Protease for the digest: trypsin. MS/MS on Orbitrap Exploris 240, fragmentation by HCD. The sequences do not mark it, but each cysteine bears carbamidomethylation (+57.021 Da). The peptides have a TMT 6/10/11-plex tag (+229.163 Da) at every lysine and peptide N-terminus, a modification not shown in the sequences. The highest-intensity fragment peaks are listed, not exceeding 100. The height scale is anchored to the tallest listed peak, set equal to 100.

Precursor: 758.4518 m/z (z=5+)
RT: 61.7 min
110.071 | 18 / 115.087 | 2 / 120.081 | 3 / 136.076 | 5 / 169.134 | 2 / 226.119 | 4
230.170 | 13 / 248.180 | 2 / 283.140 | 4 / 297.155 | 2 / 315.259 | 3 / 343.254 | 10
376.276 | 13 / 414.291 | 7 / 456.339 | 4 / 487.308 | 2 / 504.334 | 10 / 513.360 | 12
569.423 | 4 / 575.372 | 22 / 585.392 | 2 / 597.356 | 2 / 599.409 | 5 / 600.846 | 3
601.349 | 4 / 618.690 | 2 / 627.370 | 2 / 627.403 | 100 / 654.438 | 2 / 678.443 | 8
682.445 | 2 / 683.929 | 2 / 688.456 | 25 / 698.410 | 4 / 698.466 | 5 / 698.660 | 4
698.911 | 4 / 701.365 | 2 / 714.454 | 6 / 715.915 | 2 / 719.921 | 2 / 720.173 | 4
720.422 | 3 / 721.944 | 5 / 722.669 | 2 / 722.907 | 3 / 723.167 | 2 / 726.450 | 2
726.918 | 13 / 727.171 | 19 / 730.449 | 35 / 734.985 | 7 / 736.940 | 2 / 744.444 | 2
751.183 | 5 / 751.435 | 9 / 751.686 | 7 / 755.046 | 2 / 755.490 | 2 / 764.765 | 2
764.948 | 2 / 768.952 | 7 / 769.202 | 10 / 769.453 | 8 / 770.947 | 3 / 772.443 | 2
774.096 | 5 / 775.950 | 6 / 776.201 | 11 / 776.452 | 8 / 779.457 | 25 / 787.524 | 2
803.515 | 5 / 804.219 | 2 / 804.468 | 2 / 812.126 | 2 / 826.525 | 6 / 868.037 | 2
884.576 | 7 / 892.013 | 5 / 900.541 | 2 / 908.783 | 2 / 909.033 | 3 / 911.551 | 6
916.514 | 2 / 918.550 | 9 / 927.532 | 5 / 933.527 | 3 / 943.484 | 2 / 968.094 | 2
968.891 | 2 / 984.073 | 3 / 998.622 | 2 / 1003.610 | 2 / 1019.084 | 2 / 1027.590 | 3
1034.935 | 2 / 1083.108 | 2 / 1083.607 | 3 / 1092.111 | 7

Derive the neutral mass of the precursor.
Result 3787.223 Da; calc: (m/z − 1.00728) × 5.

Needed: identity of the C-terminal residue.
Lysine [K].

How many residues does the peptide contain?
A total of 25 residues.

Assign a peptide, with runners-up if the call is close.
  LILEQMQKDPQALSEHLKNPVIAQK	99%

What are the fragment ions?
376.276 = y_1, 504.334 = y_2, 575.372 = y_3, 688.456 = y_4, 787.524 = y_5, 884.576 = y_6, 998.622 = y_7, 678.443 = y_8(2+), 734.985 = y_9(2+), 803.515 = y_10(2+), 868.037 = y_11(2+), 911.551 = y_12(2+), 968.094 = y_13(2+), 1003.610 = y_14(2+), 744.444 = y_16(3+), 343.254 = b_1, 456.339 = b_2, 569.423 = b_3, 698.466 = b_4, 826.525 = b_5, 721.944 = b_8(2+), 779.457 = b_9(2+), 892.013 = b_11(2+), 927.532 = b_12(2+), 984.073 = b_13(2+), 1027.590 = b_14(2+), 1092.111 = b_15(2+), 774.096 = b_16(3+), 968.891 = b_19(3+), 487.308 = y_2-17, 770.947 = b_9-17(2+), 1019.084 = b_14-17(2+), 1083.108 = b_15-18(2+), 1083.607 = b_15-17(2+), 315.259 = a_1, 755.046 = precursor-17(5+), 297.155 = int(PQA), 585.392 = int(LKN), 601.349 = int(QKD), 682.445 = int(LKNP), 110.071 = imm H, 230.170 = whole tag

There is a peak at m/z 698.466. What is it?
m/z 698.466 corresponds to b_4, i.e. the first 4 residues (LILE), charge 1+.

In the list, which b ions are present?
b1, b2, b3, b4, b5, b8, b9, b11, b12, b13, b14, b15, b16 and b19.

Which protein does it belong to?
Stress-induced-phosphoprotein 1 (Stip1, Q60864), residues 506 to 530.